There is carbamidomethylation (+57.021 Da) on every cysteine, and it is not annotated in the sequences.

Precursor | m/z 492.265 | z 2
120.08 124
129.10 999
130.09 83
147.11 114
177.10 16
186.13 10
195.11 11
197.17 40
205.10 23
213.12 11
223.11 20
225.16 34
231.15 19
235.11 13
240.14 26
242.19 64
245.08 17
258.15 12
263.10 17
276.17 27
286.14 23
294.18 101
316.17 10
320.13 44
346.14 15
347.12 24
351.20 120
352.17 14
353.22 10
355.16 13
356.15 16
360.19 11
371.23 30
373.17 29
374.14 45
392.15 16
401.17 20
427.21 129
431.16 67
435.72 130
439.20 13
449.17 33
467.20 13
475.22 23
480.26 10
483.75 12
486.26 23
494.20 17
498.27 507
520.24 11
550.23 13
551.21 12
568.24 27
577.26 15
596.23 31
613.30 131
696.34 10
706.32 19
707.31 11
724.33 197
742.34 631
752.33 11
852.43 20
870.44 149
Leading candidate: LKEDFGFK
Posterior probability: 99%
Modifications: none
Chemical formula: C47H70N10O13
Bonds covered: 7 of 7
Source protein: DNA primase small subunit (PRIM1, P49642)
Residues: 146-153
Taxon: Homo sapiens
Residues whose order the peaks leave open: none
What each peak is: y1 147.11, y2 294.18, y3 351.20, y4 498.27, y5 613.30, y6 742.34, y7 870.44, y7^2+ 435.72, b2 242.19, b3 371.23, b4 486.26, y1-H2O 129.10, y1-NH3 130.09, y2-H2O 276.17, y4-H2O 480.26, y6-H2O 724.33, y7-H2O 852.43, y7-NH3^2+ 427.21, b2-NH3 225.16, b3-H2O 353.22, precursor-NH3^2+ 483.75, FG-CO internal 177.10, FG internal 205.10, DF-CO internal 235.11, KE-H2O internal 240.14, ED internal 245.08, KE internal 258.15, DF internal 263.10, DFG internal 320.13, FGF internal 352.17, KED-H2O internal 355.16, KED internal 373.17, EDF-H2O internal 374.14, EDF internal 392.15, EDFG internal 449.17, DFGF internal 467.20, KEDF internal 520.24, F immonium 120.08

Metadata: The analysed material came from Homo sapiens. Fragmentation method: HCD.